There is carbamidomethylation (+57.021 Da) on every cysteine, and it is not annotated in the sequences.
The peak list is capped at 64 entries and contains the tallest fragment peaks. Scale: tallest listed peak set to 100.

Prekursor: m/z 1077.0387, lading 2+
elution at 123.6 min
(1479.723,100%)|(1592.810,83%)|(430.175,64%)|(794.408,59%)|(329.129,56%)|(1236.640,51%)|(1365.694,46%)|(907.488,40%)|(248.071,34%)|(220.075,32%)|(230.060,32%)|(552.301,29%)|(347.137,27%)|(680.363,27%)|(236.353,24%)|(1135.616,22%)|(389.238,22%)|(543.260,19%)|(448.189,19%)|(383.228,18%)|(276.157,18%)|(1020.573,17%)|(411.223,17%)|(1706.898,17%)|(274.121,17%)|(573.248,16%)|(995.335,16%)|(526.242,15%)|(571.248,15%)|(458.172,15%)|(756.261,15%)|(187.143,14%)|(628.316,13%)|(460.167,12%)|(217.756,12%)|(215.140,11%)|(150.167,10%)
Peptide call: CSVTLLNETDILNQYLEK
Posterior probability: 99%
PTMs: only the fixed ones
Precursor error: -4.3 ppm
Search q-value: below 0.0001
Organism: Rattus norvegicus
Observed mass: 2152.063 Da
Order not shown by the fragments: C1-S2, E17-K18
Fragment assignments: y2 +EK = 276.157, y3 +L = 389.238, y4 +Y = 552.301, y5 +Q = 680.363, y6 +N = 794.408, y7 +L = 907.488, y8 +I = 1020.573, y9 +D = 1135.616, y10 +T = 1236.640, y11 +E = 1365.694, y12 +N = 1479.723, y13 +L = 1592.810, b2 +CS = 248.071, b3 +V = 347.137, b4 +T = 448.189, b2-H2O = 230.060, b3-H2O = 329.129, b4-H2O = 430.175, b5-H2O = 543.260, a2 = 220.075, internal TL-CO = 187.143, internal TL = 215.140, internal NETD = 460.167

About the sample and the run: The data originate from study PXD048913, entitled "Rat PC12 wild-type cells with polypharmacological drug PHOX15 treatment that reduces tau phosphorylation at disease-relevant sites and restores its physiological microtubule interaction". Species: Rattus norvegicus. Protease for the digest: trypsin. Which instrument? Q Exactive.